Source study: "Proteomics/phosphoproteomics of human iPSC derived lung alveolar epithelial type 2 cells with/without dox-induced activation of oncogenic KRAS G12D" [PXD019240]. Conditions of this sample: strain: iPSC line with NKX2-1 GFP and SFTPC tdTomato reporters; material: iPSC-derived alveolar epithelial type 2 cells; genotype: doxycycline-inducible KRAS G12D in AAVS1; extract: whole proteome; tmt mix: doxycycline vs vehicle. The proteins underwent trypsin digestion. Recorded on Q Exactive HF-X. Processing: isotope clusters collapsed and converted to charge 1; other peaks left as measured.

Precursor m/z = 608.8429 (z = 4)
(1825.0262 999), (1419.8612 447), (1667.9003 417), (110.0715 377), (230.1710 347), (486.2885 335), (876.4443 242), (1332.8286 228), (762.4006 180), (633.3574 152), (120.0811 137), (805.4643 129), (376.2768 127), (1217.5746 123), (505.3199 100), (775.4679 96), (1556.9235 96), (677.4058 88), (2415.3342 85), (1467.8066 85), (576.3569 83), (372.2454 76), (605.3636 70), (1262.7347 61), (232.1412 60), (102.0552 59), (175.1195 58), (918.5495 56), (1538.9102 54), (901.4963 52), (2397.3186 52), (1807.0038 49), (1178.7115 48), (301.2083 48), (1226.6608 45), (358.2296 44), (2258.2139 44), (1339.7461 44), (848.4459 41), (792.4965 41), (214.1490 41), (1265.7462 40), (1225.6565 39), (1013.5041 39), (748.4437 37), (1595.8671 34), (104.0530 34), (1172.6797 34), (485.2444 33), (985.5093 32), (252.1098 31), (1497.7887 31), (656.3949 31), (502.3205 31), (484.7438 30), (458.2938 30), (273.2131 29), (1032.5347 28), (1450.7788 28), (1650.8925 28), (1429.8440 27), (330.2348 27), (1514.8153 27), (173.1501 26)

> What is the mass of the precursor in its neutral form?
2431.342 Da [(m/z − 1.00728) × 4].

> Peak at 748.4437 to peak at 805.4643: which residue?
Subtraction gives 57.0206, which matches the residue mass of glycine (G) (57.0215).

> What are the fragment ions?
376.2768: y(1), 505.3199: y(2), 576.3569: y(3), 677.4058: y(4), 748.4437: y(5), 805.4643: y(6), 918.5495: y(7), 1332.8286: y(9), 1419.8612: y(10), 1556.9235: y(11), 301.2083: b(1), 372.2454: b(2), 486.2885: b(3), 633.3574: b(4), 762.4006: b(5), 876.4443: b(6), 1013.5041: b(7), 1514.8153: b(10), 1538.9102: y(11)-H2O, 1497.7887: b(10)-NH3, 1667.9003: b(12)-NH3, 273.2131: a(1), 458.2938: a(3), 605.3636: a(4), 848.4459: a(6), 985.5093: a(7), 252.1098: internal NH, 502.3205: internal SGK(+229.16), 102.0552: Imm-E, 110.0715: Imm-H, 120.0811: Imm-F, 230.1710: whole tag

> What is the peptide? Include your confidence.
(+229.16)-AANFENHSGK(+229.16)LGATAEK(+229.16)
How sure: 0.99

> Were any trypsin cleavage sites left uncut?
The sequence shows 1: after K10.

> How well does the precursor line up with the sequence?
That is an error of -0.1 ppm, since the calculated m/z is 608.8430.

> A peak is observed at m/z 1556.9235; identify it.
m/z 1556.9235, ion y(11), the last 11 residues (HSGKLGATAEK), charge 1+.

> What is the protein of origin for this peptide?
Vinculin (VCL, P18206), residues 630 to 646.